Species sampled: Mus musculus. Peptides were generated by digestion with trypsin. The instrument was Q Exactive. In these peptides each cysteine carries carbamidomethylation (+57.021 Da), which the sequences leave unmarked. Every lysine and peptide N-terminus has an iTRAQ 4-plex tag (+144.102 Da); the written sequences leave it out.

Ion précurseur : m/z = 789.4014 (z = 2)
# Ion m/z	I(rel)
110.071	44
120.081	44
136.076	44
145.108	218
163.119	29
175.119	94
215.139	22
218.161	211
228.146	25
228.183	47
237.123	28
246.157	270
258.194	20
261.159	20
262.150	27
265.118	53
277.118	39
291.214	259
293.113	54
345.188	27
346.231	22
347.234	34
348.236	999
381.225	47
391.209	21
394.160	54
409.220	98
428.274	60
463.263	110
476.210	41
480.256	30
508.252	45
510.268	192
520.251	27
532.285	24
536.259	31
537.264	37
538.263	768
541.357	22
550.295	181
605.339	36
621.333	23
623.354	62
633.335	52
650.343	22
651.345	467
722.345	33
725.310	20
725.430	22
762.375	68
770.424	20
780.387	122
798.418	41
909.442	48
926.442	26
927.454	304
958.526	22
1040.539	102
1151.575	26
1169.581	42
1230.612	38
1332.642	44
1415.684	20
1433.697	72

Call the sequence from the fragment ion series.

Since the precursor at m/z 789.4014 has charge 2+, its neutral mass is 1576.788 Da.

y-ion series, C-terminus onward, starting at 19.018 (water plus a proton):
y1 291.214: +272.196 = K(+144.10)
y2 348.236: +57.022 = G
y3 463.263: +115.027 = D
y4 550.295: +87.032 = S
y6 780.387: +230.092 = a gap that could be E + T, or M + V
y8 1040.539: +260.152 = a gap that could be F + L/I
y9 1169.581: +129.042 = E
y10 1332.642: +163.061 = Y
Subtract the last y ion from the whole peptide (MH+): 245.15 = T with the terminal +144.10

b fragments, read from the N-terminus, starting with one proton (1.007):
b1 246.157: +245.150 = T with the terminal +144.10
b2 409.220: +163.063 = Y
b3 538.263: +129.043 = E
b4 651.345: +113.082 = L/I
b5 798.418: +147.073 = F
b6 927.454: +129.036 = E

Across the two ladders, b 927.454 to the complement of y 550.295: 101.05 = T

With a calculated mass of 1576.786 Da, TYEIFETSDGK is the matched peptide. Caveat: nothing in these steps tells L from I.

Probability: 99%
Ions assigned: 291.214 -> y1; 348.236 -> y2; 463.263 -> y3; 550.295 -> y4; 780.387 -> y6; 1040.539 -> y8; 1169.581 -> y9; 1332.642 -> y10; 246.157 -> b1; 409.220 -> b2; 538.263 -> b3; 651.345 -> b4; 798.418 -> b5; 927.454 -> b6; 532.285 -> y4-H2O; 762.375 -> y6-H2O; 1151.575 -> y9-H2O; 391.209 -> b2-H2O; 520.251 -> b3-H2O; 633.335 -> b4-H2O; 909.442 -> b6-H2O; 218.161 -> a1; 381.225 -> a2; 510.268 -> a3; 623.354 -> a4; 770.424 -> a5; 261.159 -> int(IF); 265.118 -> int(YE-CO); 277.118 -> int(FE); 293.113 -> int(YE); 120.081 -> immonium F; 136.076 -> immonium Y; 145.108 -> cleaved tag